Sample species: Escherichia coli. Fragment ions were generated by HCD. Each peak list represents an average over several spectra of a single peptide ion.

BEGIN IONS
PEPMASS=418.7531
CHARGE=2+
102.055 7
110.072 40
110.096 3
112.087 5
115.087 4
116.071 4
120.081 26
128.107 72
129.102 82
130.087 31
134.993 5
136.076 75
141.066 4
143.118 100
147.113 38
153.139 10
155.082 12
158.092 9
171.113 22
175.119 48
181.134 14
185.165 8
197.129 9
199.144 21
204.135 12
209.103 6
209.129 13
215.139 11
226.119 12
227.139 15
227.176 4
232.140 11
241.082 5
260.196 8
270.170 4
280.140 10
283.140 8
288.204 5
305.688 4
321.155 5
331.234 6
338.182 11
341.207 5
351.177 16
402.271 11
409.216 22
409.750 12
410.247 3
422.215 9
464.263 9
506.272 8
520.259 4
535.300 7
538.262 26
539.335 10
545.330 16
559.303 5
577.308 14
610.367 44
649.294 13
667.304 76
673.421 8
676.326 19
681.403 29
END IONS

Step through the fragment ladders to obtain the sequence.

The precursor's neutral mass is 835.492 Da, given m/z 418.7531 and charge 2+.

Starting from water plus a proton (19.018), the y series reads from the C-terminus:
y1 147.113: +128.095 = K
y2 260.196: +113.083 = L/I
y3 331.234: +71.038 = A
y4 402.271: +71.037 = A
y5 539.335: +137.064 = H
y6 610.367: +71.032 = A
y7 681.403: +71.036 = A
The last y ion falls 155.10 short of MH+, which corresponds to L/I with the terminal +42.01

b ladder (N-terminus first), start = proton (1.007):
b? 227.139: +226.132 = a stretch that the mass alone does not identify
b? 506.272: +279.133 = a stretch that the mass alone does not identify
b? 577.308: +71.036 = A
Remaining mass between the last b ion and MH+ - H2O: 241.18 = a gap that may be K + L/I (this step gives no order)

Record: peptide [Acetyl]-LAAHAAIK, matched; mass 835.492 Da, calculated. Caveat: nothing in these steps tells L from I.

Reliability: 99%
Assignments: 129.102: y1-18; 128.107: a1; 610.367: y6; 110.072: H immonium; 147.113: y1; 130.087: y1-17; 681.403: y7; 199.144: a2; 351.177: int. AAHA; 227.139: b2; 577.308: b6; 209.129: b2-18; 409.750: parent-18^2; 402.271: y4; 280.140: int. AAH; 539.335: y5; 260.196: y2; 506.272: b5; 331.234: y3; 559.303: b6-18; 341.207: y7^2; 305.688: y6^2; 270.170: y5^2; 410.247: parent-18^2+i